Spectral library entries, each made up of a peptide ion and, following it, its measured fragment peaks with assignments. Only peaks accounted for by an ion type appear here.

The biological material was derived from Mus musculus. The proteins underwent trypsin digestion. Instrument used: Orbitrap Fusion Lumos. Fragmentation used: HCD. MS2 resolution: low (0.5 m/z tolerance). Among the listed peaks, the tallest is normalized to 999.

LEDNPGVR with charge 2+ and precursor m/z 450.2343
175.28 337 y1+
215.30 662 a2+
243.32 430 b2+
331.38 92 y3+
358.34 118 b3+
428.41 616 y4+
441.20 461 precursor-H2O++
542.49 425 y5+
543.41 93 y5+ iso1
639.49 119 y6-H2O+
657.43 999 y6+
658.63 249 y6+ iso1
786.42 267 y7+
Conf.: high

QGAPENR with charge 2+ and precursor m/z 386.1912
175.48 510 y1+
258.48 500 y4++
289.41 164 y2+
354.55 531 b4+
377.46 999 precursor-H2O++
418.32 138 y3+
515.23 435 y4+
643.45 109 y6+
Conf.: fairly high

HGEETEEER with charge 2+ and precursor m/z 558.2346
175.25 306 y1+
195.33 495 b2+
304.29 446 y2+
324.15 116 b3+
433.16 106 y3+
536.46 104 b5-H2O+
549.36 999 precursor-H2O++
663.32 279 y5+
665.50 110 b6-H2O+
Conf.: high

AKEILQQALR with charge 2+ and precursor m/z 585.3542
158.19 247 y1-NH3+
175.25 229 y1+
183.16 102 b2-NH3+
200.40 556 b2+
288.31 138 y2+
311.49 338 b3-H2O+
329.32 586 b3+
359.53 285 y3+
424.28 128 b4-H2O+
442.31 264 b4+
487.41 535 y4+
549.93 323 y9++
555.34 97 b5+
615.65 732 y5+
728.45 999 y6+
729.48 141 y6+ iso1
841.45 162 y7+
Conf.: high